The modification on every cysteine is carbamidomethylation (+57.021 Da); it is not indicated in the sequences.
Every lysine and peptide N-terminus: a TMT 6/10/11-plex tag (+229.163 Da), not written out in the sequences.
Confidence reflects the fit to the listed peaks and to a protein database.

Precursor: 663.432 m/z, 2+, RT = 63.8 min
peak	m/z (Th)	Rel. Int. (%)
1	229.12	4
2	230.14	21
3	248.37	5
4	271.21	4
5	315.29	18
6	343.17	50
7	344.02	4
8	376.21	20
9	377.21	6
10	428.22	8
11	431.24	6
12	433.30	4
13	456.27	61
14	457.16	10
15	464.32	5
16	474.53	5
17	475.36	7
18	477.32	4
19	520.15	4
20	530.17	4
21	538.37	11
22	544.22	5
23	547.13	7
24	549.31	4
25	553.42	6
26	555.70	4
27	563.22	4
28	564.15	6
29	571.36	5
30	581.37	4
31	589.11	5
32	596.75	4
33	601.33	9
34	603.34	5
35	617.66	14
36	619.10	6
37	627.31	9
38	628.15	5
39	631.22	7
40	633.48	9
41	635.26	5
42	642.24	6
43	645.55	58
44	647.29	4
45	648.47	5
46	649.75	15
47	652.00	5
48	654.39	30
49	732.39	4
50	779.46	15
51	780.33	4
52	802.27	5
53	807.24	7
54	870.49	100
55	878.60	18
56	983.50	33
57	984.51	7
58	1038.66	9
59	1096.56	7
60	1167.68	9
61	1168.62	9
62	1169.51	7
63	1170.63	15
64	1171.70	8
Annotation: y7 870.49, y8 983.50, b1 343.17, b2 456.27, b3 553.42, b5 779.46, b6 878.60, b7 1038.66, y2-NH3 271.21, y3-NH3 431.24, y4-NH3 530.17, b4-H2O 648.47, a1 315.29, a2 428.22, prec-H2O^2 654.39, b2 M+1 457.16, b5 M+1 780.33, y8 M+1 984.51
ID: LLPLLVCLR
How sure: 99%
Modified residues: only the fixed ones
Elemental formula: C59[13C]4H113N14[15N]O13S
Backbone bonds with an ion: 6 of 8
Residues whose order the peaks leave open: L8-R9

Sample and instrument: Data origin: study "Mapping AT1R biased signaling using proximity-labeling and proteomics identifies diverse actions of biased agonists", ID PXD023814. The specimen is from Homo sapiens. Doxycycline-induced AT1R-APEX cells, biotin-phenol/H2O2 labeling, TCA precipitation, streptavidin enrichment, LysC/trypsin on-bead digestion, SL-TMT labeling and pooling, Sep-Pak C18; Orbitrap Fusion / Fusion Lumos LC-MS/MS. Experimental condition: material: cells (streptavidin-enriched proximity-labeled proteins); genotype: doxycycline-inducible AT1R-APEX overexpression; extract: biotin-streptavidin enrichment; method: TMT multiplexed labeling, Orbitrap. Protease for the digest: trypsin. Tandem mass spectra were obtained by CID. Low-resolution MS/MS; allow 0.5 m/z on fragment masses.